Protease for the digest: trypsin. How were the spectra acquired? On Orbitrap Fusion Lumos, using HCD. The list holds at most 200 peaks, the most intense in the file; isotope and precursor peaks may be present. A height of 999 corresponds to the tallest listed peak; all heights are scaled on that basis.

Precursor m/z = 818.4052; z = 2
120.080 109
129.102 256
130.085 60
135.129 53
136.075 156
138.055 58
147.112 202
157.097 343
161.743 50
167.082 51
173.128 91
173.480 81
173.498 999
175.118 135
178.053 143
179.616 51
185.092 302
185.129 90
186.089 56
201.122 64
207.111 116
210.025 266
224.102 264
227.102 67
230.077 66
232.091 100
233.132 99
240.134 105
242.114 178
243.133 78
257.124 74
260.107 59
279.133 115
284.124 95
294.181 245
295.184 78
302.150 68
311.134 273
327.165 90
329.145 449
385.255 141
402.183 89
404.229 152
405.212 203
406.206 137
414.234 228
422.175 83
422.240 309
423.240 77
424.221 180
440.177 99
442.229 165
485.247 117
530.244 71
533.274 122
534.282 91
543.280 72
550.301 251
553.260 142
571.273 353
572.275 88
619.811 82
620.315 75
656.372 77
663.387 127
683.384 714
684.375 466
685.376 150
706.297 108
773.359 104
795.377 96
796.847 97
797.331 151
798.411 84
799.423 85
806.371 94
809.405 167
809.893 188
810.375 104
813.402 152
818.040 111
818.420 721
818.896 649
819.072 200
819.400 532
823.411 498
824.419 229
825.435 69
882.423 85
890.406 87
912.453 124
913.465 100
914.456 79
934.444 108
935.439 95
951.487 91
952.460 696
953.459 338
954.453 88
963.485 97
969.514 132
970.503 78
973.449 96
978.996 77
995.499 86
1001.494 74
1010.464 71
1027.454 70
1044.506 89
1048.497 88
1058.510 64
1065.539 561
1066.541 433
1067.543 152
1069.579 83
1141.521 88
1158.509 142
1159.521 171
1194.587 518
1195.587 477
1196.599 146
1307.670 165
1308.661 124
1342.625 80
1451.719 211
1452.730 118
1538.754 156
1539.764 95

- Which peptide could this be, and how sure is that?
  * PSGSLELEC[Carbamidomethyl]LQQFK (prob. 99%)

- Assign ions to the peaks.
  147.112 is y1, 294.181 is y2, 422.240 is y3, 550.301 is y4, 663.387 is y5, 823.411 is y6, 952.460 is y7, 1065.539 is y8, 533.274 is y8^2+, 1194.587 is y9, 1307.670 is y10, 1451.719 is y12, 1538.754 is y13, 185.092 is b2, 242.114 is b3, 329.145 is b4, 442.229 is b5, 571.273 is b6, 813.402 is b8, 1342.625 is b12, 129.102 is y1-H2O, 130.085 is y1-NH3, 404.229 is y3-H2O, 405.212 is y3-NH3, 934.444 is y7-H2O, 1048.497 is y8-NH3, 167.082 is b2-H2O, 224.102 is b3-H2O, 311.134 is b4-H2O, 424.221 is b5-H2O, 553.260 is b6-H2O, 795.377 is b8-H2O, 157.097 is a2, 414.234 is a5, 543.280 is a6, 809.405 is parent-H2O^2+, 809.893 is parent-NH3^2+, 173.128 is internal-SL-CO, 201.122 is internal-SL, 232.091 is internal-SGS, 243.133 is internal-LE, 257.124 is internal-QQ, 402.183 is internal-C[Carbamidomethyl]LQ, 120.080 is F immonium, 295.184 is y2 M+1, 423.240 is y3 M+1, 572.275 is b6 M+1, 824.419 is y6 M+1, 953.459 is y7 M+1, 1066.541 is y8 M+1, 1067.543 is y8 M+2, 1195.587 is y9 M+1, 1196.599 is y9 M+2, 1452.730 is y12 M+1, 1539.764 is y13 M+1